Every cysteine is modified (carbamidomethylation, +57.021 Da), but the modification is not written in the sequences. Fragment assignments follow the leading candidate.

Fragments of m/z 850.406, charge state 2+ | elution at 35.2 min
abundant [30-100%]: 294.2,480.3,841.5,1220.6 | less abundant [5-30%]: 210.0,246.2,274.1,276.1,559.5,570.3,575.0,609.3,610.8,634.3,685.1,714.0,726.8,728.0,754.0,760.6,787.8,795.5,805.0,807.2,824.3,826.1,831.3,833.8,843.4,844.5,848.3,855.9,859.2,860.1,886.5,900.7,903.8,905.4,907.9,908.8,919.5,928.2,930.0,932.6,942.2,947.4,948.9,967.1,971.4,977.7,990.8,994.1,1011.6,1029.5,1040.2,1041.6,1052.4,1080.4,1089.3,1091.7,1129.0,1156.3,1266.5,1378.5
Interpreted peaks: [(294.2, "y2"), (480.3, "y3"), (609.3, "y4"), (795.5, "y5"), (1052.4, "y7"), (714.0, "y10^2+"), (807.2, "y11^2+"), (274.1, "b2"), (905.4, "b7"), (1220.6, "b9"), (276.1, "y2-18"), (841.5, "p-18^2+")]
Matches:
* SWCTLRTWEWFK - confident, 99%
Mods: only the fixed ones
Chemical formula: C81H110N20O19S
Share of listed intensity explained: 37%
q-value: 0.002
Protein match: Myosin-4 (unc-54, P02566)
Position in protein: 829-840
Precursor neutral mass: 1698.797 Da

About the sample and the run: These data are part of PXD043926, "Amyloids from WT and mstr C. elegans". This sample is of Caenorhabditis elegans origin. The sample: strain: N2; genotype: wild type; material: whole worms; time: young adult; extract: amyloid enrichment (water-recovered, NaCl-precipitated insoluble fraction). The digestion used trypsin. Instrument and fragmentation method: Orbitrap Fusion Lumos, HCD. MS2 resolution: low (0.5 m/z tolerance).